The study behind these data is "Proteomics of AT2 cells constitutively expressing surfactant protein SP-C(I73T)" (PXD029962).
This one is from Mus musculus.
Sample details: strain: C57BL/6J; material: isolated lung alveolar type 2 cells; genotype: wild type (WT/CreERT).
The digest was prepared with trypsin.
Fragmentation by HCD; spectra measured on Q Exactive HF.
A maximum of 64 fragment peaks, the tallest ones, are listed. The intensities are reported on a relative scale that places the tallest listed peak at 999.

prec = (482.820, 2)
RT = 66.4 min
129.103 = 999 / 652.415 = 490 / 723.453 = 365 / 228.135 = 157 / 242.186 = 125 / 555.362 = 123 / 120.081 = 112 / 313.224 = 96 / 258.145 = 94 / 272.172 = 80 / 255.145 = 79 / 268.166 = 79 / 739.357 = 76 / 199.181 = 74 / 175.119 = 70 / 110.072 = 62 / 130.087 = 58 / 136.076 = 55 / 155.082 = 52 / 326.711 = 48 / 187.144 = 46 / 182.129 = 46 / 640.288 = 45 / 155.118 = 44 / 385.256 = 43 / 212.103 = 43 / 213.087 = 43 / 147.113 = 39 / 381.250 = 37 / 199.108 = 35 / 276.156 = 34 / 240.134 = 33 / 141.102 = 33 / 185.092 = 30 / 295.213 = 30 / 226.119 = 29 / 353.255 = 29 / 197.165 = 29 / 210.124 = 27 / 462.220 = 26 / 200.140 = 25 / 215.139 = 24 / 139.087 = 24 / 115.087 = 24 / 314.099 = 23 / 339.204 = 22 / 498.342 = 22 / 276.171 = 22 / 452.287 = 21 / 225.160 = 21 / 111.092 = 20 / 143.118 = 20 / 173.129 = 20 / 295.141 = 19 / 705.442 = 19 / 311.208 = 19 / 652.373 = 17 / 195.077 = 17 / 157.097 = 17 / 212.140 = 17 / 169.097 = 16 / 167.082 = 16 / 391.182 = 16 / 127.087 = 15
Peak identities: 175.119 (y1), 225.160 (b2-NH3), 226.119 (int. APG), 242.186 (b2), 255.145 (y2-NH3), 268.166 (int. PGI), 272.172 (y2), 295.213 (b3-H2O), 313.224 (b3), 326.711 (y6^2), 339.204 (int. APGI), 381.250 (int. PGII), 385.256 (y3), 498.342 (y4), 555.362 (y5), 652.415 (y6), 723.453 (y7)
Proposed peptide: LKAPGIIPR, very strong, 99%
Cleavage: one end was not made by the enzyme
Order taken from the database: L1-K2